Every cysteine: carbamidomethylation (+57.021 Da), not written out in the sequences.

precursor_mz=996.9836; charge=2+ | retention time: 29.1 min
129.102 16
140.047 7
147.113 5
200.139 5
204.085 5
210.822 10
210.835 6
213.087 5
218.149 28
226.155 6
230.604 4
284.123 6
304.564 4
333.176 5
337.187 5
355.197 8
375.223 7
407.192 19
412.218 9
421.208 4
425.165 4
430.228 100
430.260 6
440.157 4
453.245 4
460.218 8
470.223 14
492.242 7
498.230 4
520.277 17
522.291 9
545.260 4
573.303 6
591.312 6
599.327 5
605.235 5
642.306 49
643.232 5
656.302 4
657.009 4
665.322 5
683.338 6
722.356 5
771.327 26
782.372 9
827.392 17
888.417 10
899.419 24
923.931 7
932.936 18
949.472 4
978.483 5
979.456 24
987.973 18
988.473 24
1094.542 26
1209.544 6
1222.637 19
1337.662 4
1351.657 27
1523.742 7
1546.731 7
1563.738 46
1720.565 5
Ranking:
- KPEDWDKPQNIPDPDAK, probability 99%
Formula: C88H133N23O30
Precursor error: -3.1 ppm
Share of listed intensity explained: 74%
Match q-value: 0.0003
Order not fixed by the main ion series: P8-I11
Ion assignments: 129.10 y1-H2O | 147.11 y1 | 200.14 y2-H2O | 213.09 internal PD | 218.15 y2 | 226.16 b2 | 284.12 internal PDA | 333.18 y3 | 337.19 b3-H2O | 355.20 b3 | 412.22 y4-H2O | 425.17 internal PDPD | 430.23 y4 | 453.25 internal PQNI | 470.22 b4 | 545.26 y5 | 642.31 y6 | 643.23 internal PEDWD | 656.30 b5 | 665.32 internal PQNIPD | 771.33 b6 | 782.37 b13²⁺ | 888.42 b15²⁺ | 899.42 b7 | 923.93 b16²⁺ | 932.94 y16²⁺ | 979.46 b8-NH3 | 987.97 precursor-H2O²⁺ | 988.47 precursor-NH3²⁺ | 1094.54 y10 | 1222.64 y11 | 1337.66 y12 | 1351.66 b11 | 1523.74 y13 | 1563.74 b13

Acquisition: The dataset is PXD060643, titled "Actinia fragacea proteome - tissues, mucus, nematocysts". Sample source (organism): Actinia fragacea. The proteins were cleaved with trypsin. Note that the instrument was Q Exactive HF.